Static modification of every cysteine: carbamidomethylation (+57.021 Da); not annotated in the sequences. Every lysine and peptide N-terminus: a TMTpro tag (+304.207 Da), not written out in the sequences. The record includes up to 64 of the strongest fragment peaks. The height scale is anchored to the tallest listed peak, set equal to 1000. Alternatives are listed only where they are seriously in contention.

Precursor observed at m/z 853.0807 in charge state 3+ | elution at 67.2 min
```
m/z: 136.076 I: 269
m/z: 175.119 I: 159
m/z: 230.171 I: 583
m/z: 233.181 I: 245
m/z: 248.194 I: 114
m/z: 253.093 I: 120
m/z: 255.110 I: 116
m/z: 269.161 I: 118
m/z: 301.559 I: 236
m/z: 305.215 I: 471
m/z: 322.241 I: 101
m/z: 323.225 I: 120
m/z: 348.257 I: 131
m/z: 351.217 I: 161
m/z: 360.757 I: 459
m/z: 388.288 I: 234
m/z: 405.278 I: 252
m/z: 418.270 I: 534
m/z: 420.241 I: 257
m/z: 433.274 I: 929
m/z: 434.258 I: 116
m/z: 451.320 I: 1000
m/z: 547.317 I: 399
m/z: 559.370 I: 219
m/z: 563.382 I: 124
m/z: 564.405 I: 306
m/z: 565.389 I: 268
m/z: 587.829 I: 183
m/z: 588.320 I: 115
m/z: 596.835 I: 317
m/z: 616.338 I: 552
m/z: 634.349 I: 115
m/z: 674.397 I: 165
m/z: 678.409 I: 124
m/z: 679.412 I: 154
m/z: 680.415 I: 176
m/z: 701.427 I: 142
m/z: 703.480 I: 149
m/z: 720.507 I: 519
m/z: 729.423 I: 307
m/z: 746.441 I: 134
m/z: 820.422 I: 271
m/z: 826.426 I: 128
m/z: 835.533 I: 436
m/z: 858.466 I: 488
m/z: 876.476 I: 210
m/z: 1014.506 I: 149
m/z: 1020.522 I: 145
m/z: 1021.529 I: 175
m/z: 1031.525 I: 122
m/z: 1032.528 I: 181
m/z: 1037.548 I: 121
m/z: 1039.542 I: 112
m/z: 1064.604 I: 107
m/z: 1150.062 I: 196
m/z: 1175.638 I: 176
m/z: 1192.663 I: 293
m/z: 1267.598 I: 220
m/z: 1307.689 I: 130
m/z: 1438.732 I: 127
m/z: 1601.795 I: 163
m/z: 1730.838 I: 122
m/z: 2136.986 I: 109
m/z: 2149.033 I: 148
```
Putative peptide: QNS(ph)LEYMDQNDDRLK (confidence 99%)
Modifications: phosphorylation on S3 | Monoisotopic mass: 2556.2177 Da | Precursor error: +1.0 ppm | Bond coverage: 12 of 14 | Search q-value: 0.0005 | Species: Mus musculus | Neutral mass: 2556.220 Da
Peak identities: 451.32 (y1), 564.41 (y2), 720.51 (y3), 360.76 (y3++), 835.53 (y4), 418.27 (y4++), 1064.60 (y6), 1192.66 (y7), 596.84 (y7++), 1307.69 (y8), 1438.73 (y9), 1601.80 (y10), 1730.84 (y11), 433.27 (b1), 547.32 (b2), 703.48 (y3-NH3), 1175.64 (y7-NH3), 587.83 (y7-H2O++), 588.32 (y7-NH3++), 616.34 (b3-H3PO4), 729.42 (b4-H3PO4), 858.47 (b5-H3PO4), 1021.53 (b6-H3PO4), 1267.60 (b8-H3PO4), 405.28 (a1), 820.42 (precursor-H3PO4+++), 136.08 (Y immonium), 305.22 (tag ion)

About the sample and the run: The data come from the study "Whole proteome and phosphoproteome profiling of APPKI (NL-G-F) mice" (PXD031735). The sample under study is from Mus musculus. Conditions of this sample: material: brain. Enzyme: trypsin. Mass spectrometer: Q Exactive HF. Fragmentation method: HCD.